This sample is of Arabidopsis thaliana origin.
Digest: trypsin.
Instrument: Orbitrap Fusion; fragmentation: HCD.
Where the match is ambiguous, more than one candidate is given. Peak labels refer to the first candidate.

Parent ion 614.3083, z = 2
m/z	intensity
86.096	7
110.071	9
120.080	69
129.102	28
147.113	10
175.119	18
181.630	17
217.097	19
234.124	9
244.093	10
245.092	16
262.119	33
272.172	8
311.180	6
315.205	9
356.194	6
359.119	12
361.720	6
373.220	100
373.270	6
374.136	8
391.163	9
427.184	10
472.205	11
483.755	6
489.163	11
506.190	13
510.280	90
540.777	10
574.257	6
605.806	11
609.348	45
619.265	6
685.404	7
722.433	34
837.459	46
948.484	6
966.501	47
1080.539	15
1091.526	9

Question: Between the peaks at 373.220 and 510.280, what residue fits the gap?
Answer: Peak-to-peak difference 137.060; matches histidine (H), residue mass 137.059.

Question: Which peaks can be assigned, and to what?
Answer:
y1 175.119
y3 373.220
y4 510.280
y5 609.348
y6 722.433
y6^2 361.720
y7 837.459
y8 966.501
y8^2 483.755
y9 1080.539
y9^2 540.777
b2 262.119
b3 391.163
b4 506.190
y3-17 356.194
y8-18 948.484
b2-17 245.092
b3-17 374.136
b4-17 489.163
a2 234.124
internal NE 244.093
internal NED 359.119
internal NEDL 472.205
imm(L/I) 86.096
imm(H) 110.071
imm(F) 120.080

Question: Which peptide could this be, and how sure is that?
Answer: FNEDLVHPTR (confidence 99%)

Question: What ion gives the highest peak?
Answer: Ion: y3. m/z: 373.220. Corresponds to the last 3 residues (PTR), charge 1+.

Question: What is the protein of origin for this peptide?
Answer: DNA-directed RNA polymerase subunit beta'' (rpoC2, P56764), residues 364 to 373.

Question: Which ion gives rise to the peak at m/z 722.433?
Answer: The ion y6 accounts for m/z 722.433: the last 6 residues (LVHPTR), charge 1+.